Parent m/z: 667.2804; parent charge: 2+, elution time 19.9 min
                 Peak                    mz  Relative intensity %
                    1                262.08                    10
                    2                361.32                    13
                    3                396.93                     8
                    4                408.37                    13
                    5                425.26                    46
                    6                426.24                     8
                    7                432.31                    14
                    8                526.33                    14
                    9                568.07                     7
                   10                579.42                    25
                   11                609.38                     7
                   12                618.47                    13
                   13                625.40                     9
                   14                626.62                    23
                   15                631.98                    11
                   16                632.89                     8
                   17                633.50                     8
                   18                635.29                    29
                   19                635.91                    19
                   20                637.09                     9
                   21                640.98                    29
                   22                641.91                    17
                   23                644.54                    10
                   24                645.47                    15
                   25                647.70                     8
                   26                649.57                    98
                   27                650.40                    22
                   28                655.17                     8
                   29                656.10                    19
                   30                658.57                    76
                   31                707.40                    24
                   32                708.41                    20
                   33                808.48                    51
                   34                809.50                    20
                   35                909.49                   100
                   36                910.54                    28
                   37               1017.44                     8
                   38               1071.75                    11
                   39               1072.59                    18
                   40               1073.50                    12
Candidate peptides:
#1 M(ox)NYTTQM(ox)DAAR: 99%
PTMs: oxidation on M1 and oxidation on M7; Protein match: Phosphomethylpyrimidine synthase (thiC, Q186R0); Residues: 1-11; Species: Clostridioides difficile; Order taken from the database: M1-N2, A9-R11
Peak identities:
- 432.31: y4
- 579.42: y5
- 707.40: y6
- 808.48: y7
- 909.49: y8
- 1072.59: y9
- 262.08: b2
- 425.26: b3
- 526.33: b4
- 1017.44: b8
- 408.37: b3-NH3
- 609.38: b5-H2O
- 658.57: p-H2O(2+)
- 426.24: b3 iso1
- 809.50: y7 iso1
- 910.54: y8 iso1
- 1073.50: y9 iso1

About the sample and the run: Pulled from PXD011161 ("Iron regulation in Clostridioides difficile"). The sample originates from Clostridioides difficile 050-P50-2011. The study examines how Clostridioides difficile adapts to iron limitation and what role the ferric uptake regulator Fur plays, using transcriptomics, proteomics and metabolomics. Wild type and a fur mutant were grown in minimal medium with low (0.2 µM) or high (15 µM) iron and harvested in exponential phase. The digest was prepared with trypsin. MS instrument: LTQ Orbitrap Elite | fragmentation: CID. Low-resolution MS/MS; allow 0.5 m/z on fragment masses.